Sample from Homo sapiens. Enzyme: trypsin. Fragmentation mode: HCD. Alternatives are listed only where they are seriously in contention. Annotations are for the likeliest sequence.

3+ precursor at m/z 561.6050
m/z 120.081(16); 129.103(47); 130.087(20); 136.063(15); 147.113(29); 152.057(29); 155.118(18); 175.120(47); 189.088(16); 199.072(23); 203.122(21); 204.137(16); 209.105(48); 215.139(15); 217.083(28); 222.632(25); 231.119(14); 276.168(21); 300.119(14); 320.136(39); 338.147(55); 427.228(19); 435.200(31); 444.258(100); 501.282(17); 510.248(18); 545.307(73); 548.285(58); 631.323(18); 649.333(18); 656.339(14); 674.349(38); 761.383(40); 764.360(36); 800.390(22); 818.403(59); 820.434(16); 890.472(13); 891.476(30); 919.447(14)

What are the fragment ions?
175.120 [y1], 189.088 [int(TD-CO)], 199.072 [int(TD-H2O)], 209.105 [b2], 215.139 [int(LT)], 217.083 [int(TD)], 222.632 [y4^2], 320.136 [b3-H2O], 338.147 [b3], 427.228 [y4-NH3], 435.200 [b4], 444.258 [y4], 545.307 [y5], 548.285 [b5], 631.323 [b6-H2O], 649.333 [b6], 656.339 [y6-H2O], 674.349 [y6], 761.383 [y7], 764.360 [b7], 800.390 [y8-H2O], 818.403 [y8], 919.447 [y9]

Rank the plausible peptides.
HAEPLTDTGSETPTAR
Assignment confidence: very strong

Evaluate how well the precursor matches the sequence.
From the calculated m/z, 561.6042, an error of +1.4 ppm follows.